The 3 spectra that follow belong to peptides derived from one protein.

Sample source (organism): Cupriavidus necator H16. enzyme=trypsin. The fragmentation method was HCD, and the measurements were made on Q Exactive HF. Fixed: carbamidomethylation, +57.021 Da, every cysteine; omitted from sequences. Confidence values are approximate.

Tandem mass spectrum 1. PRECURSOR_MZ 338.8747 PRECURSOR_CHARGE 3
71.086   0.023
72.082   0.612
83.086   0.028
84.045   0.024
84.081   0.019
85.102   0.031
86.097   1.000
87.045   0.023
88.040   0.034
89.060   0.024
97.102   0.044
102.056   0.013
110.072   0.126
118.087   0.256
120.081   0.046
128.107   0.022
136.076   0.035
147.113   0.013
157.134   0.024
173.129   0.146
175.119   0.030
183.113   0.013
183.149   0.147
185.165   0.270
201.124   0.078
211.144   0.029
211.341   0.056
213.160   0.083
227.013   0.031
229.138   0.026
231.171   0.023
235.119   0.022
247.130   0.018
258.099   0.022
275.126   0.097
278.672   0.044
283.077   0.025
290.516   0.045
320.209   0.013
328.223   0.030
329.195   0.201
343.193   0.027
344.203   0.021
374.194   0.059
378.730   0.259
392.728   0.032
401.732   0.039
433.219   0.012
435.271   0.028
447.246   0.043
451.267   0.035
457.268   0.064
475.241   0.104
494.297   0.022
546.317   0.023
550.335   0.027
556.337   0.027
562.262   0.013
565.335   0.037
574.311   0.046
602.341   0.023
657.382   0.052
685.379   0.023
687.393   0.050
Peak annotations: imm L/I = 86.097 | imm V = 72.082 | a2 = 185.165 | y1 = 118.087 | internal PI-28 = 183.149 | internal VT-28 = 173.129 | imm H = 110.072 | internal TVHH = 475.241 | internal HH = 275.126 | b2 = 213.160 | internal VT = 201.124 | internal VHH = 374.194 | b6 = 687.393 | y7^2 = 401.732 | y8^2 = 451.267 | b7^2 = 392.728 | y3 = 328.223 | internal PI = 211.144 | b5 = 550.335 | y5 = 602.341 | y2 = 231.171 | internal HP = 235.119 | b6^2 = 344.203 | internal HH-28 = 247.130 | internal VT-18 = 183.113
Call: LVTVHHPIV, probability 0.99

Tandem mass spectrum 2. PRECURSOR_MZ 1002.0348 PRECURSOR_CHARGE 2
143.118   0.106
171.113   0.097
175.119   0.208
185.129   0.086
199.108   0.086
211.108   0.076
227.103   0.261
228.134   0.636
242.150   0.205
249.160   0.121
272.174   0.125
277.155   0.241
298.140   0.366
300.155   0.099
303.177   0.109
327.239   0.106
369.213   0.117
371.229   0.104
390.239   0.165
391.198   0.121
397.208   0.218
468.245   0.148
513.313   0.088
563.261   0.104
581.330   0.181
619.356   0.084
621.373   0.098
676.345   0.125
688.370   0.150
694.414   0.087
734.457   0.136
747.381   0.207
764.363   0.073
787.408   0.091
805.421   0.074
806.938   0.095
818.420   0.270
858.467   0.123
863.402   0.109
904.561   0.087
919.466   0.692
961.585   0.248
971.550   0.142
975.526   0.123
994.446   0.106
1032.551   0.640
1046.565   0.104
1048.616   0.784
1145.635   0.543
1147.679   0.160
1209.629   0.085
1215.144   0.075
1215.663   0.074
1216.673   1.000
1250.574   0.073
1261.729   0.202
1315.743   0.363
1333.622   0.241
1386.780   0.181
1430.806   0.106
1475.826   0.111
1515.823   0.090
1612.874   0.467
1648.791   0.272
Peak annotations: y12 = 1216.673 | y9 = 919.466 | y10 = 1032.551 | b2 = 228.134 | y11 = 1145.635 | y16 = 1612.874 | internal PEA = 298.140 | y13 = 1315.743 | y8 = 818.420 | internal PE = 227.103 | internal PEAV = 397.208 | y1 = 175.119 | y7 = 747.381 | internal AVA = 242.150 | internal PEAVAL = 581.330 | y14 = 1386.780 | internal PEAVA = 468.245 | y6 = 676.345 | b3 = 391.198 | y3 = 303.177 | internal AV-28 = 143.118 | y5 = 563.261 | internal EAV = 300.155 | internal AV = 171.113 | y16^2 = 806.938 | y15 = 1515.823 | internal PE-28 = 199.108 | internal AL = 185.129 | b2-17 = 211.108
Call: LNYPEAVALITAAIMEGAR, probability 0.99

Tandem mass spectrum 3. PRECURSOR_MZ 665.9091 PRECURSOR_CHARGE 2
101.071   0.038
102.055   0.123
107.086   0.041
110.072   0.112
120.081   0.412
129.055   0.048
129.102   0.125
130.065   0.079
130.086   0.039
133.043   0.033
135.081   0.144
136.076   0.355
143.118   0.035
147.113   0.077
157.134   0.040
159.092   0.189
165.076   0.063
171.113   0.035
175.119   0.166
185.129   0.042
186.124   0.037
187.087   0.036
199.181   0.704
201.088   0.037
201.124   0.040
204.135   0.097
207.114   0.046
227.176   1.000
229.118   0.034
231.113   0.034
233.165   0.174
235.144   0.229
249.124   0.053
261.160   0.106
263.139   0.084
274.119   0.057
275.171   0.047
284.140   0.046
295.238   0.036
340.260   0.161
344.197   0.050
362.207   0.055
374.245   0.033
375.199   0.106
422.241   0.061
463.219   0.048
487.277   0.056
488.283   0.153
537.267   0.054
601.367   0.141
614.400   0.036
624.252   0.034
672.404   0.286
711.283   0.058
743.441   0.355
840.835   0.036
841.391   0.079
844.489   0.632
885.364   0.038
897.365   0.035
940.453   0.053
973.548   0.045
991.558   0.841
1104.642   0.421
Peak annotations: b2 = 227.176 | y9 = 991.558 | a2 = 199.181 | y8 = 844.489 | y10 = 1104.642 | imm F = 120.081 | y7 = 743.441 | y6 = 672.404 | internal IF-28 = 233.165 | y1 = 175.119 | b3 = 340.260 | y4 = 488.283 | y5 = 601.367 | imm E = 102.055 | internal IF = 261.160 | y3 = 375.199 | y9-18^2 = 487.277 | internal IFT = 362.207 | internal FT = 249.124 | internal IFT-18 = 344.197 | y9-18 = 973.548 | internal AL = 185.129 | internal AL-28 = 157.134 | internal AE = 201.088 | internal FT-18 = 231.113 | internal LIF = 374.245
Call: LLIFTAALLAER, probability 0.99

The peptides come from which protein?
Urease subunit gamma (ureA, O30334).

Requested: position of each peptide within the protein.
LLIFTAALLAER (11-22), LNYPEAVALITAAIMEGAR (30-48), LVTVHHPIV (92-100).

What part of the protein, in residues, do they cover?
Sequence coverage is 40% (40 of 100 residues).